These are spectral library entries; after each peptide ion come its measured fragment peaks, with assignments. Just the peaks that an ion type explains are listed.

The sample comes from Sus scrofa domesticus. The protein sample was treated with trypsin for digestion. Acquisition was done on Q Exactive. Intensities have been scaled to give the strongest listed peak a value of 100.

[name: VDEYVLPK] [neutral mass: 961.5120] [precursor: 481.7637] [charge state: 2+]
# | mz | INTENSITY | assignment
1 | 102.06 | 21 | immonium E
2 | 129.10 | 100 | y(1)-H2O
3 | 130.09 | 22 | y(1)-NH3
4 | 136.08 | 84 | immonium Y
5 | 147.11 | 42 | y(1)
6 | 187.11 | 25 | a(2)
7 | 215.10 | 19 | b(2)
8 | 226.15 | 18 | y(2)-H2O
9 | 244.17 | 79 | y(2)
10 | 357.25 | 14 | y(3)
11 | 392.18 | 8 | EYV internal
12 | 408.14 | 29 | DEY internal
13 | 507.21 | 17 | b(4)
14 | 863.44 | 10 | y(7)
END
Reliability: 99%